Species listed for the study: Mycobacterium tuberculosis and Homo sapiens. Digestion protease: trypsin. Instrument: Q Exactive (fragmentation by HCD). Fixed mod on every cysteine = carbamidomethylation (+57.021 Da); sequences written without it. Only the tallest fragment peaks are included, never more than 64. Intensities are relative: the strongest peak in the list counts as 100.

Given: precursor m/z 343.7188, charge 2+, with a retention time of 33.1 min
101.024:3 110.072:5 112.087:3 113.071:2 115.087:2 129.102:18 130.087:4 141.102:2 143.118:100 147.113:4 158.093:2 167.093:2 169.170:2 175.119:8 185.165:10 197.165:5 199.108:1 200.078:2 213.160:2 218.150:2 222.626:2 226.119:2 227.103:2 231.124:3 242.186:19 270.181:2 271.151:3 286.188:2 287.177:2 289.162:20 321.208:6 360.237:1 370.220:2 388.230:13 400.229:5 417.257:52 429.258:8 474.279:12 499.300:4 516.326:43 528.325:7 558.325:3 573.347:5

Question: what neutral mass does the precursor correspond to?
Neutral mass: 685.423 Da; formula: (m/z − 1.00728) × 2.

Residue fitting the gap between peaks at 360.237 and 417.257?
Difference 57.020, in line with glycine (G) (residue mass 57.021).

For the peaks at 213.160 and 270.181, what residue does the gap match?
The gap equals 57.021 and corresponds to glycine (G), which has a residue mass of 57.021.

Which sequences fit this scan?
  IVGGGKR 0.98

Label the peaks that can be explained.
* 417.257 = y4
* 242.186 = a3
* 474.279 = y5
* 185.165 = a2
* 175.119 = y1
* 573.347 = y6
* 400.229 = y4-NH3
* 112.087 = imm. R-NH3
* 213.160 = b2
* 287.177 = y6(2+)
* 286.188 = y2-NH3
* 270.181 = b3
* 158.093 = y1-NH3
* 360.237 = y3

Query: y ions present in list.
y1, y3, y4, y5 and y6.

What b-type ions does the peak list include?
b2 and b3.